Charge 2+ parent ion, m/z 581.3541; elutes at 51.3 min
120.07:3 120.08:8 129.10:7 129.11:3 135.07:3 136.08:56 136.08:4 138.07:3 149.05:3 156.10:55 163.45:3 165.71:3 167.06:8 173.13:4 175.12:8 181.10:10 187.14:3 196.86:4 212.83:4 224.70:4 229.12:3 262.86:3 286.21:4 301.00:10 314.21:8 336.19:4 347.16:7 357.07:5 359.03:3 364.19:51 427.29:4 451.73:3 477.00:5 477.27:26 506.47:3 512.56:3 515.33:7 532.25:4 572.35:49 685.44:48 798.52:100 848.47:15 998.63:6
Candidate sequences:
1. YK(+72.02)LIGGLAVR - 0.90
Theoretical neutral mass: 1160.6917 Da
Matched intensity: 67%
Bonds covered: 6 of 9
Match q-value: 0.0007
Identified fragments:
120.07 3 unknown
120.08 8 unknown
129.10 7 unknown
129.11 3 imm R
135.07 3 unknown
136.08 56 imm Y
136.08 4 unknown
138.07 3 unknown
149.05 3 unknown
156.10 55 unknown
163.45 3 unknown
165.71 3 unknown
167.06 8 unknown
173.13 4 unknown
175.12 8 y1
181.10 10 unknown
187.14 3 unknown
196.86 4 unknown
212.83 4 unknown
224.70 4 unknown
229.12 3 unknown
262.86 3 unknown
286.21 4 internal K(+72.02)L-CO
301.00 10 unknown
314.21 8 internal K(+72.02)L
336.19 4 a2
347.16 7 b2-NH3
357.07 5 unknown
359.03 3 unknown
364.19 51 b2
427.29 4 internal K(+72.02)LI
451.73 3 unknown
477.00 5 unknown
477.27 26 b3
506.47 3 unknown
512.56 3 unknown
515.33 7 y5
532.25 4 unknown
572.35 49 y6
685.44 48 y7
798.52 100 y8
848.47 15 unknown
998.63 6 y9

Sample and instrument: The sample was obtained from Frankliniella sp. BIOUG14947-G11. Digestion was done with trypsin. Spectra were acquired by HCD fragmentation; the instrument was Q Exactive HF.